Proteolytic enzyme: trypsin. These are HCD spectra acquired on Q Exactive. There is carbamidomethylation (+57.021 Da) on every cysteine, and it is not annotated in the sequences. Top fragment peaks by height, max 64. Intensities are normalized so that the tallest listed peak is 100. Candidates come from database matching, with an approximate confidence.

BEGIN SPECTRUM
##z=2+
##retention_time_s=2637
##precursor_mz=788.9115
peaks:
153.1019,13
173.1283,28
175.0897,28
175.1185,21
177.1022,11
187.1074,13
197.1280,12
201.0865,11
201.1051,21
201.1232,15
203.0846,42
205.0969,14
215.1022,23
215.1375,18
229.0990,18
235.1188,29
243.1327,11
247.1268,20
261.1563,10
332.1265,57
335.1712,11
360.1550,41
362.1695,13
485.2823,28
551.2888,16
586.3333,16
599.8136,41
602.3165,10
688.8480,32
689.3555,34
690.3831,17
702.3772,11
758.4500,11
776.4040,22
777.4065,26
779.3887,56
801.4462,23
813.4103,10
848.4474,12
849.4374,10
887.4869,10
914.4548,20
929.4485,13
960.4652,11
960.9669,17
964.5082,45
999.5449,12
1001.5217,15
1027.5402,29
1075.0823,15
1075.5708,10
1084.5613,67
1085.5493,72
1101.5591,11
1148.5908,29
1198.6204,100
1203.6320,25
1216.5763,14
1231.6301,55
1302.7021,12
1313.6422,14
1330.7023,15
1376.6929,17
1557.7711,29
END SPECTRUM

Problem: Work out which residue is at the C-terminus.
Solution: L/I, that is, leucine or isoleucine.

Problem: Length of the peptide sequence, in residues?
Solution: The peptide is 14 residues long.

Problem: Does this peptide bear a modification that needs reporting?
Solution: None.

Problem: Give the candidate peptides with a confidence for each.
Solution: LEGERDITLGFVDL, 0.99

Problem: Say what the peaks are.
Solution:
| m/z | ion |
|---|---|
| 1084.5613 | b10 |
| 1231.6301 | b11 |
| 1027.5402 | b9 |
| 1203.6320 | a11 |
| 914.4548 | b8 |
| 247.1268 | y2 |
| 215.1375 | a2 |
| 1330.7023 | b12 |
| 1302.7021 | a12 |
| 999.5449 | a9 |
| 243.1327 | b2 |
| 813.4103 | b7 |

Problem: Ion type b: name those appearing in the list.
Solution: b2, b7, b8, b9, b10, b11 and b12.